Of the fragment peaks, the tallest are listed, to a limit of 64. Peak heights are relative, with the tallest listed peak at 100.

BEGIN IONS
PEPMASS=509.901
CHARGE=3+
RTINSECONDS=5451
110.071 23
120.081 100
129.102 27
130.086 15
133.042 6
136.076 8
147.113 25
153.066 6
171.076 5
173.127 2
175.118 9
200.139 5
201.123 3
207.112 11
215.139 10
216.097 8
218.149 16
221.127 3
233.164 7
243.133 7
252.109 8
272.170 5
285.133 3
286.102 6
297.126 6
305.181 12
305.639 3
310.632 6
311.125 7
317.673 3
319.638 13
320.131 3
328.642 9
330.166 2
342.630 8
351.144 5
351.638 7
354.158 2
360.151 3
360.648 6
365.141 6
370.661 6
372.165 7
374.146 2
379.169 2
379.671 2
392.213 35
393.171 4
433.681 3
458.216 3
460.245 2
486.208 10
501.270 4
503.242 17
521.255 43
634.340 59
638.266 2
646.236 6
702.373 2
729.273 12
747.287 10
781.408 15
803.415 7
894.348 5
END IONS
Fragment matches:
m/z 110.071: imm H
m/z 120.081: imm F
m/z 129.102: y1-H2O
m/z 130.086: y1-NH3
m/z 133.042: imm C(cam)
m/z 147.113: y1
m/z 200.139: y2-H2O
m/z 201.123: y2-NH3
m/z 207.112: a2
m/z 215.139: internal LE-CO
m/z 218.149: y2
m/z 243.133: internal LE
m/z 252.109: internal HN
m/z 285.133: internal FH
m/z 305.181: y3
m/z 317.673: y6²⁺
m/z 330.166: internal LES
m/z 354.158: b3-H2O
m/z 365.141: b6-H2O²⁺
m/z 372.165: b3
m/z 374.146: b6²⁺
m/z 392.213: y4
m/z 458.216: a4
m/z 486.208: b4
m/z 503.242: y5-H2O
m/z 521.255: y5
m/z 634.340: y6
m/z 646.236: b5
m/z 729.273: b6-H2O
m/z 747.287: b6
m/z 781.408: y7
m/z 894.348: b7
Assignment: SFHNC[+57.0215]TFLESSAK
Probability: 0.99
Modifications: carbamidomethylation on C5
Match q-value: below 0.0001
Order taken from the database: S1-H3

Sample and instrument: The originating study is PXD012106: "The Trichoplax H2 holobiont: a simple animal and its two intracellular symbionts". Species: Trichoplax sp. H2. Sample conditions: material: whole animals. The enzyme used for digestion was trypsin. Spectra were acquired by HCD fragmentation; the instrument was Q Exactive.